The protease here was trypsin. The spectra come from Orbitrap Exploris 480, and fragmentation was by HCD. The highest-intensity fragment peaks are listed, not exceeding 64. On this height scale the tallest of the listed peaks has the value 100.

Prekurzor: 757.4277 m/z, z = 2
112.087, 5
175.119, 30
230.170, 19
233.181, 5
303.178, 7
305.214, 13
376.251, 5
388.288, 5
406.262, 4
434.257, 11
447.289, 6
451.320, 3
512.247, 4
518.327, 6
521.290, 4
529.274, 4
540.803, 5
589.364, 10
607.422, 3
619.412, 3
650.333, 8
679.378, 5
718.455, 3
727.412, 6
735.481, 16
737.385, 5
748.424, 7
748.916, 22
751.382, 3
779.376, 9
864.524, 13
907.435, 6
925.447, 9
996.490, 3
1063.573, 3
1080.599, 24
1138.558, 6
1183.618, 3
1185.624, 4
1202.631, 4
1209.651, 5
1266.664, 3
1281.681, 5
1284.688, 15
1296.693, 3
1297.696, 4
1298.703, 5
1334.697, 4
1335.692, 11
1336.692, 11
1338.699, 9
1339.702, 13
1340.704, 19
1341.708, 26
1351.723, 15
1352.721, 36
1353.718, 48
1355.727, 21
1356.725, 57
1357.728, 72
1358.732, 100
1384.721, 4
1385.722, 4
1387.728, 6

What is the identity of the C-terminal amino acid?
Arginine, i.e. R.

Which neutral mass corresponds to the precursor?
1512.841 Da; that is (m/z − 1.00728) times 2.

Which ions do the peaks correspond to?
112.087 is R-NH3 immonium; 175.119 is y1; 305.214 is tag ion; 406.262 is a1; 434.257 is b1; 521.290 is b2; 540.803 is y6++; 607.422 is y2; 650.333 is b3; 718.455 is y3-NH3; 735.481 is y3; 748.424 is p-H2O++; 748.916 is p-NH3++; 751.382 is a4; 779.376 is b4; 864.524 is y4; 907.435 is b5; 1063.573 is y6-NH3; 1080.599 is y6

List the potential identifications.
[TMTpro]-ESEEQK[TMTpro]R [0.99]

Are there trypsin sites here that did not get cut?
Missed sites: 1, after K6.

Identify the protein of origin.
Glutamate dehydrogenase 1, mitochondrial (Glud1, P26443), residues 93 to 99.